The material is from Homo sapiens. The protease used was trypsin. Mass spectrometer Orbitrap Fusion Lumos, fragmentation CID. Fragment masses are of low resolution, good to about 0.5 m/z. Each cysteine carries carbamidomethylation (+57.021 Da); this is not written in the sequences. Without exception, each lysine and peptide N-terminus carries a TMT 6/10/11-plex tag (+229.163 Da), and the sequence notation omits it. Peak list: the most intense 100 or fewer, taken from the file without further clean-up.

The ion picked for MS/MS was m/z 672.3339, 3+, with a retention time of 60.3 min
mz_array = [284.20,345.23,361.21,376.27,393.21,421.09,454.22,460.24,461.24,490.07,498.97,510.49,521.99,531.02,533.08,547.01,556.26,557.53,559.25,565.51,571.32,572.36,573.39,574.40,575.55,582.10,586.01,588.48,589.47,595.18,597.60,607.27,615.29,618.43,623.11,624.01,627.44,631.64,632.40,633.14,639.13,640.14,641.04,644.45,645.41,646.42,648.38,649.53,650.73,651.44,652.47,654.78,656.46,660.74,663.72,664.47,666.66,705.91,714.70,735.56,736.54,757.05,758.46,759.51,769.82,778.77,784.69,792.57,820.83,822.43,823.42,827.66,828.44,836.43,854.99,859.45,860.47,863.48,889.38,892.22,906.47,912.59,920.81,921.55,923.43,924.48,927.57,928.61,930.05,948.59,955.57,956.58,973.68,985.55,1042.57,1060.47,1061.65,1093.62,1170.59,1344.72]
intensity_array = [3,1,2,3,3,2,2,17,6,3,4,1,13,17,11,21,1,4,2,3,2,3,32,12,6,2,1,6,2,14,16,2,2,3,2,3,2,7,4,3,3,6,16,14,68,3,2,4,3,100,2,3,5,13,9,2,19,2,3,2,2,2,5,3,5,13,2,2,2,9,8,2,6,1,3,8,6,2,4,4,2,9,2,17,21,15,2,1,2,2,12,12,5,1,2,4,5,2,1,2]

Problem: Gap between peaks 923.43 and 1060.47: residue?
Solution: Spacing 137.04 -> histidine (H), residue mass 137.06.

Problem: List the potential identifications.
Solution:
* DDIVPWHTSM(+15.99)QVADR (99%)

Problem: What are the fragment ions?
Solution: b3 573.39, b7^2+ 547.01, y8 923.43, prec-H2O^3+ 666.66, y4 or b2 460.24, y9^2+ 531.02, b8^2+ 597.60, b9^2+ 641.04, y8 iso1 924.48, a4 644.45, y13^2+ or b11^2+ 778.77, y9-H2O^2+ 521.99, b3 iso1 574.40, b6 955.57, y7 822.43, y9 1060.47, y10^2+ 624.01, y5-NH3 571.32, y3 361.21, y8-NH3 906.47

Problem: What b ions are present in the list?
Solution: b3, b6, b7, b8 and b9.

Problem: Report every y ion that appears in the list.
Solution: y3, y7, y8, y9 and y10.